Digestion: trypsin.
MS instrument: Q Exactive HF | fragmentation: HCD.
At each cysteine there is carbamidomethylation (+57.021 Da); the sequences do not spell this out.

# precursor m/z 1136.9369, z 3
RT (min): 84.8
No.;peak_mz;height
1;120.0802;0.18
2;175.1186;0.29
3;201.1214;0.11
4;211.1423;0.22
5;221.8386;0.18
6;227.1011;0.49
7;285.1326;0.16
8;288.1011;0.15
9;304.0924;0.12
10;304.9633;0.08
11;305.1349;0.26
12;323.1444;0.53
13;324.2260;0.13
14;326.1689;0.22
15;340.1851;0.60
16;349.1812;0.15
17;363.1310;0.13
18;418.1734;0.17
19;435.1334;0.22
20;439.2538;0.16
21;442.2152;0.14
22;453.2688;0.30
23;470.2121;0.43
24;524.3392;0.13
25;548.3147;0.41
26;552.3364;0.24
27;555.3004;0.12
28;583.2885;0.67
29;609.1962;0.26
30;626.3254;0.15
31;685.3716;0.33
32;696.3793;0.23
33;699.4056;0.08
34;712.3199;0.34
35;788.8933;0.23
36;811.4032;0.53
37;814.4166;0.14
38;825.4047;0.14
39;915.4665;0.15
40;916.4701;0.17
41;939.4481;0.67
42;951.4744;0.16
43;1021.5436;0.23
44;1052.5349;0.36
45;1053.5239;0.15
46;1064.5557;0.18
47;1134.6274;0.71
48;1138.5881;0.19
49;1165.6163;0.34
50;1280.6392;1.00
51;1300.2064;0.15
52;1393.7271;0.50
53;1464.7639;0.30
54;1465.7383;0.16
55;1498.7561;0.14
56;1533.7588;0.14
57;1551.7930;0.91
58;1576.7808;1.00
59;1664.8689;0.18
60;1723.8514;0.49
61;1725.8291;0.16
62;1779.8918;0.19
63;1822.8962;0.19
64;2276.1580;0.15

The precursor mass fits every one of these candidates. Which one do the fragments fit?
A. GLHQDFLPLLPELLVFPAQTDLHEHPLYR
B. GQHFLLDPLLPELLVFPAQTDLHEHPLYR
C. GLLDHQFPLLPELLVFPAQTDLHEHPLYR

Answer: B (GQHFLLDPLLPELLVFPAQTDLHEHPLYR).

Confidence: 99%
Labelled peaks:
120.0802 Imm-F
175.1186 y1
211.1423 int PL
227.1011 b4-NH3^2+
285.1326 int HF
305.1349 b3-H2O
323.1444 b3
324.2260 int PLL
326.1689 int LDP
340.1851 b6-NH3^2+
439.2538 int LLDP
442.2152 a4
453.2688 int LLPE
470.2121 b4
548.3147 y4
552.3364 int PELLV
555.3004 a5
583.2885 b5
685.3716 y5
696.3793 b6
699.4056 int PELLVF
788.8933 y13^2+
811.4032 b7
814.4166 y6
951.4744 y7
1021.5436 b9
1064.5557 y8
1134.6274 b10
1280.6392 y10
1576.7808 y13
1723.8514 y14
1822.8962 y15